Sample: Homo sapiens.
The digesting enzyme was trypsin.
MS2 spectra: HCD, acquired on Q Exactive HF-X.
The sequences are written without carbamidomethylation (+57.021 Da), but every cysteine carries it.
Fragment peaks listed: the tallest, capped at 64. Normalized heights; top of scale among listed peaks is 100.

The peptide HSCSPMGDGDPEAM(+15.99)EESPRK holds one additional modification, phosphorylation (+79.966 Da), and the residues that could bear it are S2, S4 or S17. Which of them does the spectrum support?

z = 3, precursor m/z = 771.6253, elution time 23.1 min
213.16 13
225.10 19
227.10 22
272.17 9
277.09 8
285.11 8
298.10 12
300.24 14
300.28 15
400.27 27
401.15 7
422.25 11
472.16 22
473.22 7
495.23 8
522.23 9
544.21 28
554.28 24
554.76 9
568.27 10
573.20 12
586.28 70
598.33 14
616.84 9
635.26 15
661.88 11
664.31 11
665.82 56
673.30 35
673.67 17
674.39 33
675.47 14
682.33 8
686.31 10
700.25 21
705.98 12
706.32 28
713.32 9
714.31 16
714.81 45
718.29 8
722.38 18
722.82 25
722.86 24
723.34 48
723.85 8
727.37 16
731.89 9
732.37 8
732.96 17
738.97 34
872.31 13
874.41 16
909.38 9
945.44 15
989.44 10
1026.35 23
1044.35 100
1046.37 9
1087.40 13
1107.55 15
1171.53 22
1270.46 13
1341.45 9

Putting the modification on S17 matches b4 at 472.16, b6 at 700.25 and b10 at 1044.35; putting it on S4 does not. Localization to S17 is in line with b4 at 472.16, b6 at 700.25 and b10 at 1044.35; localization to S2 is not. It sits on S17: HSCSPMGDGDPEAM(+15.99)EES(+79.97)PRK.

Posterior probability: 0.99
Identified fragments:
ion	m/z
b2	225.10
b5++	285.11
y3	400.27
internal PMGD	401.15
b4	472.16
y8-H3PO4++	473.22
internal PMGDGD	573.20
y10-H3PO4++	586.28
y5-H3PO4	598.33
y10++	635.26
b6	700.25
y6-H3PO4	727.37
prec-H3PO4+++	738.97
b8	872.31
y7-H3PO4	874.41
y8-H3PO4	945.44
b10-H2O	1026.35
b10	1044.35
y10-H3PO4	1171.53
b12	1270.46